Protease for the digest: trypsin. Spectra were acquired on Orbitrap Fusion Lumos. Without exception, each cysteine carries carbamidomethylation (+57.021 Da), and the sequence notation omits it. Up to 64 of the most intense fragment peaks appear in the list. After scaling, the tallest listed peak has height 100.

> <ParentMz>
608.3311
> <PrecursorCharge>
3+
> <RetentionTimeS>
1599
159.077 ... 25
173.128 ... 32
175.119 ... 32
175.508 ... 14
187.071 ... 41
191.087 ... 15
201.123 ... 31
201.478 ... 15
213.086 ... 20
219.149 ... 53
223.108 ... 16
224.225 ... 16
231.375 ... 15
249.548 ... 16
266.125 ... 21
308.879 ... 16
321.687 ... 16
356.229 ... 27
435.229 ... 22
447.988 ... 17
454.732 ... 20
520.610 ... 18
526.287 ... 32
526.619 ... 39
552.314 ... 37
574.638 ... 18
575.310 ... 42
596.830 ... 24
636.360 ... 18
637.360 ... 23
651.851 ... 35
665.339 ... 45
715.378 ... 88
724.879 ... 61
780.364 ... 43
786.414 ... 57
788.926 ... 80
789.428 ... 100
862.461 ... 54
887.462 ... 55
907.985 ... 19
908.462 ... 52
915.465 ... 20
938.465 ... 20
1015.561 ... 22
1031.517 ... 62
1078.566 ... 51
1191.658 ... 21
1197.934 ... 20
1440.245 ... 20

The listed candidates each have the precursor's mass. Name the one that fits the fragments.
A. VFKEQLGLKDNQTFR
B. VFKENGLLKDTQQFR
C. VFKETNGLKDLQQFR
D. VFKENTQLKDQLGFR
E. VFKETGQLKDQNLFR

A, sequence VFKEQLGLKDNQTFR. Matched b and y ion counts: 10 for A, 4 for B, 4 for C, 4 for D and 4 for E.

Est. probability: 0.99
Fragment ions:
y1 175.119
a2 219.149
y7^2 454.732
y13^3 526.287
y13^3+i 526.619
y14^3 575.310
y5 665.339
y12^2 724.879
y6 780.364
y13^2 788.926
y13^2+i 789.428
y14^2 862.461
y7 908.462
y9 1078.566
y10 1191.658